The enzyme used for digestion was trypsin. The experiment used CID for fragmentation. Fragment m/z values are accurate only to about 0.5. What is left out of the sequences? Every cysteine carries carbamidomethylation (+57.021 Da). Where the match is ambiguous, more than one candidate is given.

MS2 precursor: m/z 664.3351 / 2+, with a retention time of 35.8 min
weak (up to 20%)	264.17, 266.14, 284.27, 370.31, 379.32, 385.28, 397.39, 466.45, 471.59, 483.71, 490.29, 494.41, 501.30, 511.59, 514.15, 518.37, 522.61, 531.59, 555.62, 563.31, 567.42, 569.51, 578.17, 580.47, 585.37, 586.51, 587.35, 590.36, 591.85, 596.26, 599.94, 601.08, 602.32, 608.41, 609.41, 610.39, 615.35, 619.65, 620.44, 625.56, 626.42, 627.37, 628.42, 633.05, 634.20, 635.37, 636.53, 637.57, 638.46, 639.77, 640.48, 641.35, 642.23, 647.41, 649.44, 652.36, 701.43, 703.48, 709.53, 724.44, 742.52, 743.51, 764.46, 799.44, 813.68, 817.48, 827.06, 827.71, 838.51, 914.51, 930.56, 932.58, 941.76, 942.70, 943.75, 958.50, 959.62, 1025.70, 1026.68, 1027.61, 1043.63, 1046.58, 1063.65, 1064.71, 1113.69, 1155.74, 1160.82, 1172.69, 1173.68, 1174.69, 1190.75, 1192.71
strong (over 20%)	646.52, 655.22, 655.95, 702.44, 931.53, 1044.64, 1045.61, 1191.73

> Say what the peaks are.
b2 at 284.27, y3 at 370.31, b3-H2O at 379.32, b3 at 397.39, b4-NH3 at 494.41, y4 at 501.30, b5-H2O at 608.41, y5 at 615.35, b5 at 626.42, b5 isotope at 627.37, p-H2O(2+) at 655.22, y6 at 702.44, y6 isotope at 703.48, y7 at 817.48, y8-NH3 at 914.51, y8 at 931.53, y8 isotope at 932.58, b8 at 958.50, b8 isotope at 959.62, y9 at 1044.64, b9 at 1045.61, b9 isotope at 1046.58, b10-H2O at 1155.74, b10 at 1173.68, b10 isotope at 1174.69, y10 at 1191.73, y10 isotope at 1192.71

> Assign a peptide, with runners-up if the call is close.
K(+8)FLNDSNMSQK(+8)
ID confidence: very strong
Alternative assignments: none found

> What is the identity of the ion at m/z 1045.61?
m/z 1045.61 corresponds to b9, i.e. the first 9 residues (KFLNDSNMS), charge 1+.

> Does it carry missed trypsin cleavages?
No, none.